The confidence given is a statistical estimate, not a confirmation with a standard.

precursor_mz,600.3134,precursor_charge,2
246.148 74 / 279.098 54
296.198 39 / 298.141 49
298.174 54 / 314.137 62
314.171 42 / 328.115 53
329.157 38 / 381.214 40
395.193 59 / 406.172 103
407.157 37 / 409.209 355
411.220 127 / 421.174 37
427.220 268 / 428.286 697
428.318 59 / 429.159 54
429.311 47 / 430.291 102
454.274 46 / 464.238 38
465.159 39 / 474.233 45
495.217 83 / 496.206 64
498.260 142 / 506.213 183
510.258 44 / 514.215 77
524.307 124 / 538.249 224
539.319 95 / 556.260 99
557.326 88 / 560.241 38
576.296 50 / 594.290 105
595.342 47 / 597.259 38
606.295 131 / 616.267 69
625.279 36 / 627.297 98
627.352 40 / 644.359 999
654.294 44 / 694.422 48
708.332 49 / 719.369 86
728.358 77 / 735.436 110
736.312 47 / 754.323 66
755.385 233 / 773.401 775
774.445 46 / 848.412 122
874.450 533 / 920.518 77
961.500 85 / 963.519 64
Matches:
- [-17.0265]-QTLTESEPAIK, probability 99%
Mods: cyclisation to pyroglutamate on the N-terminus
Molecular formula: C52H86N12O20
Monoisotopic mass: 1198.6081 Da
Intensity explained: 60%
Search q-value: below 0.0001
Neutral mass: 1198.612 Da
Order not shown by the fragments: Q1-L3, P8-K11
Peaks accounted for: 298.141 is int EPA | 298.174 is a3 | 314.171 is y6-17(2+) | 409.209 is b4-18 | 411.220 is int EPAI | 427.220 is b4 | 428.286 is y4 | 538.249 is b5-18 | 539.319 is y5-18 | 556.260 is b5 | 557.326 is y5 | 625.279 is b6-18 | 644.359 is y6 | 754.323 is b7-18 | 755.385 is y7-18 | 773.401 is y7 | 874.450 is y8

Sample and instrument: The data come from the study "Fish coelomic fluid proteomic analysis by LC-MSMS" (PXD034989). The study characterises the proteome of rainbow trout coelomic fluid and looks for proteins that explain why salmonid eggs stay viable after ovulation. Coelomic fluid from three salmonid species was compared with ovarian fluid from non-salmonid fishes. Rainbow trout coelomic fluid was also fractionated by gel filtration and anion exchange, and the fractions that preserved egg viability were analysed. The protease used was trypsin. Recorded on timsTOF Pro.